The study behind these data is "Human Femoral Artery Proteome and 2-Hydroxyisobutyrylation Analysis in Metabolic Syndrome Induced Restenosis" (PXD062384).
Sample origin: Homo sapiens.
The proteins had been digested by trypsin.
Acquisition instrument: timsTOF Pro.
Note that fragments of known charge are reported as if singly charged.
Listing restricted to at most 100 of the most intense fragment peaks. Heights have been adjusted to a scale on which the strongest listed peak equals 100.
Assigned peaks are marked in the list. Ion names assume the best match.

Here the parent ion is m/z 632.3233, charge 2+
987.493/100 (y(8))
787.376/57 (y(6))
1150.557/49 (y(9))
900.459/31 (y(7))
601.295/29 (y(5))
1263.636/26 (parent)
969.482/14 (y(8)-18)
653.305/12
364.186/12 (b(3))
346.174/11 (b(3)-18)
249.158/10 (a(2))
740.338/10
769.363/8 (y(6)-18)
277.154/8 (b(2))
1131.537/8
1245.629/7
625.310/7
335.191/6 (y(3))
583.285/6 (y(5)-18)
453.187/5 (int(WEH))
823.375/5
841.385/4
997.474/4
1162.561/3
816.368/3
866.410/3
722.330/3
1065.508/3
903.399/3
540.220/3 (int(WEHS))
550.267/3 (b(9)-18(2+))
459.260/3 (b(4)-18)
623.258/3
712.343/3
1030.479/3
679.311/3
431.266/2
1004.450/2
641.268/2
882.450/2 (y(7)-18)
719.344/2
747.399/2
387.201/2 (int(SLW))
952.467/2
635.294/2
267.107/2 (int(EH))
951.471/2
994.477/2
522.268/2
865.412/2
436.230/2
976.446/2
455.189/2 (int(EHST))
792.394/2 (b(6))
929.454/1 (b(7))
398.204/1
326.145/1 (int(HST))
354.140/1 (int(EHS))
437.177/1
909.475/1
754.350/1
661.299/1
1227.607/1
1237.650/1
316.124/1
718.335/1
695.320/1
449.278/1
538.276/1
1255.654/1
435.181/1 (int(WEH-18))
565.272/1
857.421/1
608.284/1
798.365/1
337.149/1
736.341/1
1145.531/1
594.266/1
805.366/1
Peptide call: IYSLWEHSTK
Assignment confidence: almost certain
PTMs: none | Chemical formula: C59H86N14O17 | Bond coverage: 7 of 9 | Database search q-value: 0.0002 | Species: Homo sapiens | Neutral mass: 1262.632 Da